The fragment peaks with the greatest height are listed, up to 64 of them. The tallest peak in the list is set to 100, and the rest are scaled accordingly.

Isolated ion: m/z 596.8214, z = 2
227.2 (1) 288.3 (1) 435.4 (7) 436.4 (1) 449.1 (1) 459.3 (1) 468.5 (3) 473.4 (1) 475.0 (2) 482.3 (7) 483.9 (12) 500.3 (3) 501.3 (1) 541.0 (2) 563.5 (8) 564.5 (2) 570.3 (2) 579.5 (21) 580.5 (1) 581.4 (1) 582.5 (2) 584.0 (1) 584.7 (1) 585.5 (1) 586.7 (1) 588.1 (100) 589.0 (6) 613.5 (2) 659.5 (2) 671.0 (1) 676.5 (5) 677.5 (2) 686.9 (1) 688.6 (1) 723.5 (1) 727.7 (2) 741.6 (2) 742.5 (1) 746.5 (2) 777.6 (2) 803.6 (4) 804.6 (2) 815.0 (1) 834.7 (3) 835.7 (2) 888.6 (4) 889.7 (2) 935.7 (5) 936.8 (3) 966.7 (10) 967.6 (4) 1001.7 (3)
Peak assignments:
y3 435.4
y4 563.5
y5 676.5
y7 834.7
y8 935.7
y8 2+ 468.5
b5-NH3 500.3
b8-NH3 888.6
b9-NH3 1001.7
precursor-H2O 2+ 588.1
y3 13C 436.4
b5-NH3 13C 501.3
y4 13C 564.5
y5 13C 677.5
y7 13C 835.7
b8-NH3 13C 889.7
y8 13C 936.8
First choice: QETGTLQFIR, 0.99
Monoisotopic mass: 1191.6248 Da
Matched intensity: 60%
Backbone bonds with an ion: 5 of 9
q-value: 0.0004
Observed mass: 1191.628 Da
Stretches of unproven order: Q1-E2, G4-T5, F8-R10

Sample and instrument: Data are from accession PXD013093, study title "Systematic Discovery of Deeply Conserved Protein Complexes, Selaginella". Species of origin: Selaginella moellendorffii. The sample: run type: fraction series; material: green tissue; extract: native protein extract, size exclusion chromatography; fraction: SEC fraction 30. The peptides result from digestion with trypsin. Spectrometer: Orbitrap Fusion Lumos. Fragment masses are of low resolution, good to about 0.5 m/z.